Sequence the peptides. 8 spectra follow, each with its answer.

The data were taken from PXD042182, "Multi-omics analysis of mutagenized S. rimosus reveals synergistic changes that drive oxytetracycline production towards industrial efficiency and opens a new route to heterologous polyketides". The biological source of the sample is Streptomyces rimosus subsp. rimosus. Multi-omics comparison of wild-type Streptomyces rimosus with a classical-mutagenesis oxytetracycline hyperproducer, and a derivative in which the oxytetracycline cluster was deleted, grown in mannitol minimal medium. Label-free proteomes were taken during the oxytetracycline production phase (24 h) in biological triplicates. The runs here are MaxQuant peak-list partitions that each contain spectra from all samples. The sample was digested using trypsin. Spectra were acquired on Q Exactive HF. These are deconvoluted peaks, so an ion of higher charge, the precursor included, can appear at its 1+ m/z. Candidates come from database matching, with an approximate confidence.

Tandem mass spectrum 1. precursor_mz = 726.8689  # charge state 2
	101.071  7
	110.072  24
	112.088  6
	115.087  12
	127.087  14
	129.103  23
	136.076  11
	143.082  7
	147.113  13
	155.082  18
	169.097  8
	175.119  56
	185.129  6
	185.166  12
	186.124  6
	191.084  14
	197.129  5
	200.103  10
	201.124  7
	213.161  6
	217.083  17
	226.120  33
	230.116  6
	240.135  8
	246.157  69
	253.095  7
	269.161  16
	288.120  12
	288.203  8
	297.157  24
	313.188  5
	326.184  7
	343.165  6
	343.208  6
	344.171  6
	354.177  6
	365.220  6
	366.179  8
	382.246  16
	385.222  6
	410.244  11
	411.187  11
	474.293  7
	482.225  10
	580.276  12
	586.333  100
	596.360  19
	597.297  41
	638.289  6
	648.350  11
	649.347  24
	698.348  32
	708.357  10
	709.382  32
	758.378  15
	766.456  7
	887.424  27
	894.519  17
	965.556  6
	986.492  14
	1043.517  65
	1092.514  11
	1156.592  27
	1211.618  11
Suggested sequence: GPAALGVEGDPQVSR
Probability: 90%
Not ruled out: none
Annotated peaks:
	101.071  7 (Q immonium)
	110.072  24 (?)
	112.088  6 (R-NH3 immonium)
	115.087  12 (?)
	127.087  14 (a2)
	129.103  23 (?)
	136.076  11 (?)
	143.082  7 (?)
	147.113  13 (?)
	155.082  18 (b2)
	169.097  8 (?)
	175.119  56 (y1)
	185.129  6 (?)
	185.166  12 (?)
	186.124  6 (?)
	191.084  14 (?)
	197.129  5 (?)
	200.103  10 (?)
	201.124  7 (?)
	213.161  6 (?)
	217.083  17 (?)
	226.120  33 (b3)
	230.116  6 (?)
	240.135  8 (PAA internal)
	246.157  69 (?)
	253.095  7 (?)
	269.161  16 (a4)
	288.120  12 (?)
	288.203  8 (?)
	297.157  24 (b4)
	313.188  5 (AALG internal)
	326.184  7 (?)
	343.165  6 (GVEG internal)
	343.208  6 (y3-H2O)
	344.171  6 (?)
	354.177  6 (?)
	365.220  6 (?)
	366.179  8 (?)
	382.246  16 (a5)
	385.222  6 (?)
	410.244  11 (b5)
	411.187  11 (?)
	474.293  7 (?)
	482.225  10 (?)
	580.276  12 (?)
	586.333  100 (y5)
	596.360  19 (?)
	597.297  41 (?)
	638.289  6 (?)
	648.350  11 (?)
	649.347  24 (?)
	698.348  32 (?)
	708.357  10 (?)
	709.382  32 (?)
	758.378  15 (y7)
	766.456  7 (?)
	887.424  27 (y8)
	894.519  17 (?)
	965.556  6 (?)
	986.492  14 (y9)
	1043.517  65 (y10)
	1092.514  11 (?)
	1156.592  27 (y11)
	1211.618  11 (?)

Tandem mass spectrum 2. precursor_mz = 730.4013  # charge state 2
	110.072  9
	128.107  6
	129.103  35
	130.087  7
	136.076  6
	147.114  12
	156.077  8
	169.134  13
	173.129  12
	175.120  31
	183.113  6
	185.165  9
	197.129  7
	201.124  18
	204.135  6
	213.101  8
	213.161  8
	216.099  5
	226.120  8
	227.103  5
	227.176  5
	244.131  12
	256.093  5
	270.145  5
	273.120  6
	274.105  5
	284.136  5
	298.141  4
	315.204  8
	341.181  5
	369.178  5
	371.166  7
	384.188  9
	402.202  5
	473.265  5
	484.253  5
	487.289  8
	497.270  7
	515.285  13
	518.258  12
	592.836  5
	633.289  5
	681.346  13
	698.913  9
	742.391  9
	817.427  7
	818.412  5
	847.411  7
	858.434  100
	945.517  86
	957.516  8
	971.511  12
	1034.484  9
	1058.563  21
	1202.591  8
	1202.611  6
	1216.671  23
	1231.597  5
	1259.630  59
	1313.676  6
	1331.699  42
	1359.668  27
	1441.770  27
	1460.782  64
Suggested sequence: KN(deam)GTIPYLRPDGK
Probability: 99%
Not ruled out: none
Annotated peaks:
	110.072  9 (?)
	128.107  6 (?)
	129.103  35 (y1-H2O)
	130.087  7 (y1-NH3)
	136.076  6 (Y immonium)
	147.114  12 (y1)
	156.077  8 (?)
	169.134  13 (?)
	173.129  12 (?)
	175.120  31 (?)
	183.113  6 (?)
	185.165  9 (?)
	197.129  7 (?)
	201.124  18 (?)
	204.135  6 (y2)
	213.101  8 (?)
	213.161  8 (?)
	216.099  5 (?)
	226.120  8 (b2-H2O)
	227.103  5 (b2-NH3)
	227.176  5 (?)
	244.131  12 (b2)
	256.093  5 (N(deam)GT-H2O internal)
	270.145  5 (?)
	273.120  6 (?)
	274.105  5 (N(deam)GT internal)
	284.136  5 (?)
	298.141  4 (?)
	315.204  8 (?)
	341.181  5 (?)
	369.178  5 (?)
	371.166  7 (?)
	384.188  9 (b4-H2O)
	402.202  5 (b4)
	473.265  5 (y8++)
	484.253  5 (?)
	487.289  8 (a5)
	497.270  7 (b5-H2O)
	515.285  13 (b5)
	518.258  12 (?)
	592.836  5 (?)
	633.289  5 (?)
	681.346  13 (?)
	698.913  9 (?)
	742.391  9 (PYLRPD internal)
	817.427  7 (?)
	818.412  5 (?)
	847.411  7 (?)
	858.434  100 (?)
	945.517  86 (y8)
	957.516  8 (?)
	971.511  12 (?)
	1034.484  9 (?)
	1058.563  21 (?)
	1202.591  8 (?)
	1202.611  6 (?)
	1216.671  23 (y11)
	1231.597  5 (?)
	1259.630  59 (?)
	1313.676  6 (b12)
	1331.699  42 (y12)
	1359.668  27 (?)
	1441.770  27 (?)
	1460.782  64 (?)

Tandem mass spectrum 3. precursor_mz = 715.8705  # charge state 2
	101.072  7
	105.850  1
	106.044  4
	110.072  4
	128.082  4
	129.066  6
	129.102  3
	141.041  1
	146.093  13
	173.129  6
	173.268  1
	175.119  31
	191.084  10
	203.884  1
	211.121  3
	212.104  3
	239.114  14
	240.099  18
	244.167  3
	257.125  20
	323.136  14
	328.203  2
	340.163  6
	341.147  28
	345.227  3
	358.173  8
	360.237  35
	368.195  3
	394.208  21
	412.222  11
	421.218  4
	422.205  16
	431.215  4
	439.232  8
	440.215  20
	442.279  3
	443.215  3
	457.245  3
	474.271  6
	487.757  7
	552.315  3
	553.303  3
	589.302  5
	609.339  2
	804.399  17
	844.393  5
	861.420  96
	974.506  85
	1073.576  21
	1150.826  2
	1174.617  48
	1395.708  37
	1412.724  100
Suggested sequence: QQTVLGSQNN(deam)GKR
Probability: 95%
Not ruled out: none
Annotated peaks:
	101.072  7 (a1)
	105.850  1 (?)
	106.044  4 (?)
	110.072  4 (?)
	128.082  4 (?)
	129.066  6 (?)
	129.102  3 (?)
	141.041  1 (?)
	146.093  13 (?)
	173.129  6 (?)
	173.268  1 (?)
	175.119  31 (y1)
	191.084  10 (?)
	203.884  1 (?)
	211.121  3 (?)
	212.104  3 (?)
	239.114  14 (b2-H2O)
	240.099  18 (b2-NH3)
	244.167  3 (?)
	257.125  20 (b2)
	323.136  14 (?)
	328.203  2 (?)
	340.163  6 (b3-H2O)
	341.147  28 (b3-NH3)
	345.227  3 (?)
	358.173  8 (b3)
	360.237  35 (y3)
	368.195  3 (?)
	394.208  21 (?)
	412.222  11 (?)
	421.218  4 (?)
	422.205  16 (y8-H2O++)
	431.215  4 (y8++)
	439.232  8 (b4-H2O)
	440.215  20 (b4-NH3)
	442.279  3 (?)
	443.215  3 (?)
	457.245  3 (b4)
	474.271  6 (?)
	487.757  7 (y9++)
	552.315  3 (b5-H2O)
	553.303  3 (b5-NH3)
	589.302  5 (y5)
	609.339  2 (b6-H2O)
	804.399  17 (y7)
	844.393  5 (y8-NH3)
	861.420  96 (y8)
	974.506  85 (y9)
	1073.576  21 (y10)
	1150.826  2 (?)
	1174.617  48 (y11)
	1395.708  37 (?)
	1412.724  100 (?)

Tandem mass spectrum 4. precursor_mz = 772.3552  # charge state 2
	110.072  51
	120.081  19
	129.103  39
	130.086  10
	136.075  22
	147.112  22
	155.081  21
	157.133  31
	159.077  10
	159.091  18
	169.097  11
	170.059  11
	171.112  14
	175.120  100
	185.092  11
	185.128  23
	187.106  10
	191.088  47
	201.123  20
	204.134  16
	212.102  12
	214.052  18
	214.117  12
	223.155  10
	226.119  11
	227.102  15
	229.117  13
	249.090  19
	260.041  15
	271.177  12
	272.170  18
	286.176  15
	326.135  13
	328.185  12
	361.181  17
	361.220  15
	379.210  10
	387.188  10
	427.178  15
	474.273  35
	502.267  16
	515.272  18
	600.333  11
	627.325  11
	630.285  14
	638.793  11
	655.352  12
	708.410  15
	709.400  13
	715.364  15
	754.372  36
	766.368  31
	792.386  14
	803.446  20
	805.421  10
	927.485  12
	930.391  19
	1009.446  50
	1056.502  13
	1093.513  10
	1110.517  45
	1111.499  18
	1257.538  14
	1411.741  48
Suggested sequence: ALTM(ox)TNEYELADR as its M+1 isotope
Probability: 90%
Not ruled out: none
Annotated peaks:
	110.072  51 (?)
	120.081  19 (?)
	129.103  39 (?)
	130.086  10 (?)
	136.075  22 (Y immonium)
	147.112  22 (?)
	155.081  21 (?)
	157.133  31 (a2)
	159.077  10 (?)
	159.091  18 (?)
	169.097  11 (?)
	170.059  11 (?)
	171.112  14 (?)
	175.120  100 (y1)
	185.092  11 (?)
	185.128  23 (b2)
	187.106  10 (?)
	191.088  47 (?)
	201.123  20 (?)
	204.134  16 (?)
	212.102  12 (?)
	214.052  18 (?)
	214.117  12 (?)
	223.155  10 (?)
	226.119  11 (?)
	227.102  15 (?)
	229.117  13 (?)
	249.090  19 (?)
	260.041  15 (?)
	271.177  12 (?)
	272.170  18 (?)
	286.176  15 (b3)
	326.135  13 (?)
	328.185  12 (?)
	361.181  17 (y3)
	361.220  15 (?)
	379.210  10 (?)
	387.188  10 (?)
	427.178  15 (?)
	474.273  35 (y4)
	502.267  16 (?)
	515.272  18 (?)
	600.333  11 (?)
	627.325  11 (?)
	630.285  14 (b6-H2O)
	638.793  11 (?)
	655.352  12 (?)
	708.410  15 (?)
	709.400  13 (?)
	715.364  15 (?)
	754.372  36 (?)
	766.368  31 (y6)
	792.386  14 (?)
	803.446  20 (?)
	805.421  10 (?)
	927.485  12 (?)
	930.391  19 (?)
	1009.446  50 (y8)
	1056.502  13 (?)
	1093.513  10 (?)
	1110.517  45 (y9)
	1111.499  18 (?)
	1257.538  14 (y10)
	1411.741  48 (?)

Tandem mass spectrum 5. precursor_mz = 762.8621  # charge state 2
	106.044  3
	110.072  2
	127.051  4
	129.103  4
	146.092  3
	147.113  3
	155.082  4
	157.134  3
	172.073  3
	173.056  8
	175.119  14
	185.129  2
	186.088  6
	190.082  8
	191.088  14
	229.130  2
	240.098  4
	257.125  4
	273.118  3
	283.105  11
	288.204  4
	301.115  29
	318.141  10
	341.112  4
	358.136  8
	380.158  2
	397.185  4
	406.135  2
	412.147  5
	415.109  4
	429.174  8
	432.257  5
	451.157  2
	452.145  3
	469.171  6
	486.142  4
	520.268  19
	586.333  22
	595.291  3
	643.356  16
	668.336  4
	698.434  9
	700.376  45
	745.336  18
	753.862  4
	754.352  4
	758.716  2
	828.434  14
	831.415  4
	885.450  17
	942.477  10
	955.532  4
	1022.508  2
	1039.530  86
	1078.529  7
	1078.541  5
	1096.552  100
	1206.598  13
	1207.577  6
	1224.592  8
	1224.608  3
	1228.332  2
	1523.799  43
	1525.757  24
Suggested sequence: N(deam)GQQGPGGQGGPGGSLR
Probability: 95%
Not ruled out: none
Annotated peaks:
	106.044  3 (?)
	110.072  2 (?)
	127.051  4 (?)
	129.103  4 (?)
	146.092  3 (?)
	147.113  3 (?)
	155.082  4 (GP internal)
	157.134  3 (?)
	172.073  3 (?)
	173.056  8 (b2)
	175.119  14 (y1)
	185.129  2 (?)
	186.088  6 (GQ internal)
	190.082  8 (?)
	191.088  14 (?)
	229.130  2 (QQ-CO internal)
	240.098  4 (?)
	257.125  4 (QQ internal)
	273.118  3 (a3)
	283.105  11 (b3-H2O)
	288.204  4 (y2)
	301.115  29 (b3)
	318.141  10 (?)
	341.112  4 (?)
	358.136  8 (?)
	380.158  2 (?)
	397.185  4 (PGGQG internal)
	406.135  2 (?)
	412.147  5 (b4-NH3)
	415.109  4 (?)
	429.174  8 (b4)
	432.257  5 (y4)
	451.157  2 (?)
	452.145  3 (?)
	469.171  6 (b5-NH3)
	486.142  4 (?)
	520.268  19 (y12++)
	586.333  22 (y6)
	595.291  3 (?)
	643.356  16 (y7)
	668.336  4 (?)
	698.434  9 (?)
	700.376  45 (y8)
	745.336  18 (?)
	753.862  4 (precursor-H2O++)
	754.352  4 (precursor-NH3++)
	758.716  2 (?)
	828.434  14 (y9)
	831.415  4 (?)
	885.450  17 (y10)
	942.477  10 (y11)
	955.532  4 (?)
	1022.508  2 (y12-NH3)
	1039.530  86 (y12)
	1078.529  7 (?)
	1078.541  5 (y13-H2O)
	1096.552  100 (y13)
	1206.598  13 (y14-H2O)
	1207.577  6 (y14-NH3)
	1224.592  8 (?)
	1224.608  3 (y14)
	1228.332  2 (?)
	1523.799  43 (?)
	1525.757  24 (?)

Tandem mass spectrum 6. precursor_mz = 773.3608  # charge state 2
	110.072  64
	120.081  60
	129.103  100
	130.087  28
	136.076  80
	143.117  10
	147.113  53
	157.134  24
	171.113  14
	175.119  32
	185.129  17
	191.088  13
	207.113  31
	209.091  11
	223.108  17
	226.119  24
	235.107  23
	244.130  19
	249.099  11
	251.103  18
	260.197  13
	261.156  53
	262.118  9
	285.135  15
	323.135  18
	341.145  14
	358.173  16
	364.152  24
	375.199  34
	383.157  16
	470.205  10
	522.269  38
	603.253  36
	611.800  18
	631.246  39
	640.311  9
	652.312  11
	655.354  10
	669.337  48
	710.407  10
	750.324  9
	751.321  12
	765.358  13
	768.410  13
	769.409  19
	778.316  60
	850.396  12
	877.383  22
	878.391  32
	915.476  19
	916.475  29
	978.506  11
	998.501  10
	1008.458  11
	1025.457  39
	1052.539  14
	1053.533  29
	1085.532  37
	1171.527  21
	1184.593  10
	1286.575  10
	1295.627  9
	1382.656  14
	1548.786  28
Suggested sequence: YSDQHFVFFNNK
Probability: 99%
Not ruled out: none
Annotated peaks:
	110.072  64 (H immonium)
	120.081  60 (F immonium)
	129.103  100 (y1-H2O)
	130.087  28 (y1-NH3)
	136.076  80 (Y immonium)
	143.117  10 (?)
	147.113  53 (y1)
	157.134  24 (?)
	171.113  14 (?)
	175.119  32 (?)
	185.129  17 (?)
	191.088  13 (?)
	207.113  31 (?)
	209.091  11 (?)
	223.108  17 (a2)
	226.119  24 (?)
	235.107  23 (?)
	244.130  19 (y2-NH3)
	249.099  11 (?)
	251.103  18 (b2)
	260.197  13 (?)
	261.156  53 (y2)
	262.118  9 (FN internal)
	285.135  15 (HF internal)
	323.135  18 (?)
	341.145  14 (?)
	358.173  16 (y3-NH3)
	364.152  24 (?)
	375.199  34 (y3)
	383.157  16 (?)
	470.205  10 (?)
	522.269  38 (y4)
	603.253  36 (a5)
	611.800  18 (?)
	631.246  39 (b5)
	640.311  9 (?)
	652.312  11 (y5-NH3)
	655.354  10 (?)
	669.337  48 (y5)
	710.407  10 (?)
	750.324  9 (a6)
	751.321  12 (?)
	765.358  13 (?)
	768.410  13 (y6)
	769.409  19 (?)
	778.316  60 (b6)
	850.396  12 (?)
	877.383  22 (b7)
	878.391  32 (?)
	915.476  19 (y7)
	916.475  29 (?)
	978.506  11 (?)
	998.501  10 (?)
	1008.458  11 (?)
	1025.457  39 (?)
	1052.539  14 (y8)
	1053.533  29 (?)
	1085.532  37 (?)
	1171.527  21 (b9)
	1184.593  10 (?)
	1286.575  10 (?)
	1295.627  9 (y10)
	1382.656  14 (y11)
	1548.786  28 (?)

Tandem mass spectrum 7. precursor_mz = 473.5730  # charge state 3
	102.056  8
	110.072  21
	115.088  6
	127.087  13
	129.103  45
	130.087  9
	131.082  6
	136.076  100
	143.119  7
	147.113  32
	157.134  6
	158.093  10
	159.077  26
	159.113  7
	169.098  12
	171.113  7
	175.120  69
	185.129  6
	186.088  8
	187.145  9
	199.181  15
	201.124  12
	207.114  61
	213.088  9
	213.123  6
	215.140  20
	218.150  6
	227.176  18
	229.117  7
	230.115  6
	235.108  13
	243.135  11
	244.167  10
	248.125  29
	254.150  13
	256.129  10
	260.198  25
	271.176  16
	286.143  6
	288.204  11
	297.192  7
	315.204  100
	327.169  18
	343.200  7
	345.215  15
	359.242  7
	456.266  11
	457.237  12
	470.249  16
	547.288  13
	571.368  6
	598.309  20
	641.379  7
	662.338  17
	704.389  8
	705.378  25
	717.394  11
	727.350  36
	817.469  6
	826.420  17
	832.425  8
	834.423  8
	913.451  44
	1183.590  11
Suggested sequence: AYGTLSVEQGTHR
Probability: 99%
Not ruled out: none
Annotated peaks:
	102.056  8 (E immonium)
	110.072  21 (H immonium)
	115.088  6 (?)
	127.087  13 (?)
	129.103  45 (?)
	130.087  9 (?)
	131.082  6 (?)
	136.076  100 (Y immonium)
	143.119  7 (?)
	147.113  32 (?)
	157.134  6 (?)
	158.093  10 (y1-NH3)
	159.077  26 (?)
	159.113  7 (?)
	169.098  12 (?)
	171.113  7 (?)
	175.120  69 (y1)
	185.129  6 (?)
	186.088  8 (?)
	187.145  9 (?)
	199.181  15 (?)
	201.124  12 (?)
	207.114  61 (?)
	213.088  9 (?)
	213.123  6 (?)
	215.140  20 (?)
	218.150  6 (?)
	227.176  18 (?)
	229.117  7 (?)
	230.115  6 (?)
	235.108  13 (b2)
	243.135  11 (?)
	244.167  10 (?)
	248.125  29 (?)
	254.150  13 (?)
	256.129  10 (?)
	260.198  25 (?)
	271.176  16 (?)
	286.143  6 (?)
	288.204  11 (?)
	297.192  7 (?)
	315.204  100 (?)
	327.169  18 (?)
	343.200  7 (?)
	345.215  15 (?)
	359.242  7 (?)
	456.266  11 (?)
	457.237  12 (?)
	470.249  16 (y4)
	547.288  13 (?)
	571.368  6 (?)
	598.309  20 (y5)
	641.379  7 (?)
	662.338  17 (?)
	704.389  8 (?)
	705.378  25 (?)
	717.394  11 (?)
	727.350  36 (y6)
	817.469  6 (?)
	826.420  17 (y7)
	832.425  8 (?)
	834.423  8 (?)
	913.451  44 (y8)
	1183.590  11 (?)

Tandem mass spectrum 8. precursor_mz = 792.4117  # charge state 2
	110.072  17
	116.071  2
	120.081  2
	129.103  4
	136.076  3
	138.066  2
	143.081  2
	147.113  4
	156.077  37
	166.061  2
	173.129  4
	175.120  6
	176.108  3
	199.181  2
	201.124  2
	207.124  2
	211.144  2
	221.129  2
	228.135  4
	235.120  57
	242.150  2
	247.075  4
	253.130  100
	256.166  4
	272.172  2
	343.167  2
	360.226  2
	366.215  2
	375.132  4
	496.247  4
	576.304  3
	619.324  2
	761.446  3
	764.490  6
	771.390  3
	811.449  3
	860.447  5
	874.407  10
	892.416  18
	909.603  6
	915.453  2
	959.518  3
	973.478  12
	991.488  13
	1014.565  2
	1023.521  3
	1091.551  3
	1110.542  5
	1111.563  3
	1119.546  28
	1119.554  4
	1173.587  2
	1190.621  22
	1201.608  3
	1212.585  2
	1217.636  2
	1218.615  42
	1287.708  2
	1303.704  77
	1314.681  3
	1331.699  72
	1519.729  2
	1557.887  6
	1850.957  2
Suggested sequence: RGEYLGDTVQVIPH
Probability: 99%
Not ruled out: none
Annotated peaks:
	110.072  17 (H immonium)
	116.071  2 (?)
	120.081  2 (?)
	129.103  4 (?)
	136.076  3 (Y immonium)
	138.066  2 (y1-H2O)
	143.081  2 (?)
	147.113  4 (?)
	156.077  37 (y1)
	166.061  2 (?)
	173.129  4 (TV-CO internal)
	175.120  6 (?)
	176.108  3 (?)
	199.181  2 (?)
	201.124  2 (TV internal)
	207.124  2 (?)
	211.144  2 (IP internal)
	221.129  2 (?)
	228.135  4 (VQ internal)
	235.120  57 (y2-H2O)
	242.150  2 (?)
	247.075  4 (?)
	253.130  100 (y2)
	256.166  4 (?)
	272.172  2 (?)
	343.167  2 (?)
	360.226  2 (?)
	366.215  2 (y3)
	375.132  4 (?)
	496.247  4 (b9++)
	576.304  3 (?)
	619.324  2 (b5)
	761.446  3 (?)
	764.490  6 (?)
	771.390  3 (?)
	811.449  3 (?)
	860.447  5 (?)
	874.407  10 (b8-H2O)
	892.416  18 (b8)
	909.603  6 (?)
	915.453  2 (?)
	959.518  3 (?)
	973.478  12 (b9-H2O)
	991.488  13 (b9)
	1014.565  2 (?)
	1023.521  3 (?)
	1091.551  3 (a10)
	1110.542  5 (?)
	1111.563  3 (?)
	1119.546  28 (b10)
	1119.554  4 (?)
	1173.587  2 (?)
	1190.621  22 (a11)
	1201.608  3 (?)
	1212.585  2 (?)
	1217.636  2 (?)
	1218.615  42 (b11)
	1287.708  2 (?)
	1303.704  77 (a12)
	1314.681  3 (b12-NH3)
	1331.699  72 (b12)
	1519.729  2 (?)
	1557.887  6 (?)
	1850.957  2 (?)